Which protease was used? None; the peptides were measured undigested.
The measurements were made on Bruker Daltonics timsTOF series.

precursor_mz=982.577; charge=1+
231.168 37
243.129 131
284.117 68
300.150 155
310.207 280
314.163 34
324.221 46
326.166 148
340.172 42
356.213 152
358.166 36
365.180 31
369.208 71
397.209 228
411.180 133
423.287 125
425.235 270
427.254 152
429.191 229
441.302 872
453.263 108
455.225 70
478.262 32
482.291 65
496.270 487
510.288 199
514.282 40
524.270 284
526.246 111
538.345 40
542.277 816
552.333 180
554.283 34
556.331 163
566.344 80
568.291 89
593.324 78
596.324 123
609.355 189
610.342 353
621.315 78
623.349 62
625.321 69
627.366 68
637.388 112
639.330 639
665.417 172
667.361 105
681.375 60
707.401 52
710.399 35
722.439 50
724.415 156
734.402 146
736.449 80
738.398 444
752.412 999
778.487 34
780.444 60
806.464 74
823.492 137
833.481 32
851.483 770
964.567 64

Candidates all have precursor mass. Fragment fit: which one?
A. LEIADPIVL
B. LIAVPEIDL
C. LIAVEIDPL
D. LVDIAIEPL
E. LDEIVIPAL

The peptide is LEIADPIVL (A). Ion matches (b and y): 11 for A, 2 for B, 1 for C, 1 for D and 3 for E.

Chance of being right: 99%
Labelled peaks:
752.412,b7
441.302,y4
542.277,b5
851.483,b8
639.330,b6
524.270,b5-H2O
310.207,PIV internal
425.235,DPIV internal
429.191,EIAD internal
397.209,IADP internal
609.355,y6-H2O
556.331,y5
724.415,a7
300.150,IAD internal
427.254,b4
356.213,b3
326.166,DPI internal
734.402,b7-H2O
823.492,a8
243.129,b2
423.287,y4-H2O
621.315,b6-H2O
284.117,ADP internal
627.366,y6
964.567,p-H2O
722.439,y7-H2O
514.282,a5
231.168,y2
314.163,EIA internal
833.481,b8-H2O